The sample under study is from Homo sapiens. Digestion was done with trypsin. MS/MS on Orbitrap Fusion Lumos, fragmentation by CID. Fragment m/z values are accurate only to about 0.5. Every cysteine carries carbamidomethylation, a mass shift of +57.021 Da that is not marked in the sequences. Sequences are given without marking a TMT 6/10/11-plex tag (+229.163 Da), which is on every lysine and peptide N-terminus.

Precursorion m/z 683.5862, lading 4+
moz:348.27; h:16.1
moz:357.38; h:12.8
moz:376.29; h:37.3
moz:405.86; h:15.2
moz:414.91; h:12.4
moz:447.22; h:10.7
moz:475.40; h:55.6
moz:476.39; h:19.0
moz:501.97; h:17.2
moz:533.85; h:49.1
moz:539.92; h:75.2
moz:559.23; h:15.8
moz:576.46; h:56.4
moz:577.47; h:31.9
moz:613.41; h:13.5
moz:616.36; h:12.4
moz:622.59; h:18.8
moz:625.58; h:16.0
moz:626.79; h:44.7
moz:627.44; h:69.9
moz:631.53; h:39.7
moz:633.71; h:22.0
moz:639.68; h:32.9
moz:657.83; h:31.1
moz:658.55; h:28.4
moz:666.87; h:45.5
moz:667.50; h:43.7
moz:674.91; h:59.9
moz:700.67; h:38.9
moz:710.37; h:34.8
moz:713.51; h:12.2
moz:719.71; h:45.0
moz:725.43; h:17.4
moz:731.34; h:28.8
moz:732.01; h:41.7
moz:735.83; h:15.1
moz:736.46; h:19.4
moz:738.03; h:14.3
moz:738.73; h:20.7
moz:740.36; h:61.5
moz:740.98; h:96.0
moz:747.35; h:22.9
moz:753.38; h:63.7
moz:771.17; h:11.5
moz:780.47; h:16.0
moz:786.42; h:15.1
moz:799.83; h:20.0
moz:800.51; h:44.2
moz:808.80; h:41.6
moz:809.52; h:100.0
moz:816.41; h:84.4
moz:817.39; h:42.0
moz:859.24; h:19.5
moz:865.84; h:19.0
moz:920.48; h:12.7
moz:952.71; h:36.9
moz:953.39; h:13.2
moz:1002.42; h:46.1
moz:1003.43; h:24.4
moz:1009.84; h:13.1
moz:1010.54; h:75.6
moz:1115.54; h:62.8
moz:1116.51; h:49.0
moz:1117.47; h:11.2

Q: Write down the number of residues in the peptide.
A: 20 residues long.

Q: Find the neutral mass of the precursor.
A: The expression (m/z − 1.00728) × 4 evaluates to 2730.316 Da.

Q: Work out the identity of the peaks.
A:
816.41  b6+
539.92  y12+++
1115.54  b8+
740.36  y11++
576.46  y3+
475.40  y2+
1116.51  b8+ isotope
1002.42  b7+
666.87  y10++
626.79  b9++
817.39  b6+ isotope
808.80  y12++
700.67  b10++
376.29  y1+
952.71  b15++
639.68  y14+++
731.34  y11-H2O++
1003.43  b7+ isotope
476.39  y2+ isotope
865.84  y13++
559.23  b3+
735.83  b11++
1009.84  b16++
357.38  y4++
414.91  y5++
616.36  b4+
713.51  y4+

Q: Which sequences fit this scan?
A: {"EAEGAEWLHFASCGEDHTVK": "99%"}

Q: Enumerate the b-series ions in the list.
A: b3, b4, b6, b7, b8, b9, b10, b11, b15 and b16.

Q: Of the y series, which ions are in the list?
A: y1, y2, y3, y4, y5, y10, y11, y12, y13 and y14.

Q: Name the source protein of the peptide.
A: Elongator complex protein 2 (ELP2, Q6IA86), residues 798 to 817.

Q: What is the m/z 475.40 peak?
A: That's y2+ at m/z 475.40, in other words the last 2 residues (VK), charge 1+.